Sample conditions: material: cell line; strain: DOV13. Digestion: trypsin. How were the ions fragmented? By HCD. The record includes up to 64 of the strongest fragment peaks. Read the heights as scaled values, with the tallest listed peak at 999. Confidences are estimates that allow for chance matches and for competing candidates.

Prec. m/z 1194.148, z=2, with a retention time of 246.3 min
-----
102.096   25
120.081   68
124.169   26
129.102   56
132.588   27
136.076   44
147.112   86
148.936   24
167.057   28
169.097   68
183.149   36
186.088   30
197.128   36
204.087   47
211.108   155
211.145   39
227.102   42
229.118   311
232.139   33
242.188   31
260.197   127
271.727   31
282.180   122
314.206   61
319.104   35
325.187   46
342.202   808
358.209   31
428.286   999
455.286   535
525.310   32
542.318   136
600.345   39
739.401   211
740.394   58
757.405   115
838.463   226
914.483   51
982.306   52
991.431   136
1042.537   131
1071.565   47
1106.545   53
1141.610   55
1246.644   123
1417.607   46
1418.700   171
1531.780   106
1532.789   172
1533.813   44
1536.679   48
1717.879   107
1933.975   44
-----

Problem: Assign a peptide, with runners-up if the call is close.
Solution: (+42.01)-SVLISQSVINYVEEENIPALK, probability 90%

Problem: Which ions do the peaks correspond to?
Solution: y1-H2O at 129.102; imm(Y) at 136.076; y1 at 147.112; internal-PA at 169.097; internal-IP-CO at 183.149; b2-H2O at 211.108; internal-IP at 211.145; b2 at 229.118; y2-H2O at 242.188; y2 at 260.197; internal-IPA at 282.180; a3 at 314.206; internal-NIP at 325.187; b3 at 342.202; y4 at 428.286; b4 at 455.286; b5 at 542.318; b7-H2O at 739.401; b7 at 757.405; b8-H2O at 838.463; y16-H2O^2 at 914.483; y9 at 1042.537; y19-NH3^2 at 1071.565; y10 at 1141.610; b11 at 1246.644; y12 at 1418.700; y13 at 1531.780; y13 M+1 at 1532.789; y15 at 1717.879

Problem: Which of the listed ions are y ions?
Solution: y1, y2, y4, y9, y10, y12, y13 and y15.

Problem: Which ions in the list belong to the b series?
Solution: b2, b3, b4, b5, b7 and b11.

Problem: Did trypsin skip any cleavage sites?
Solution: Zero missed sites.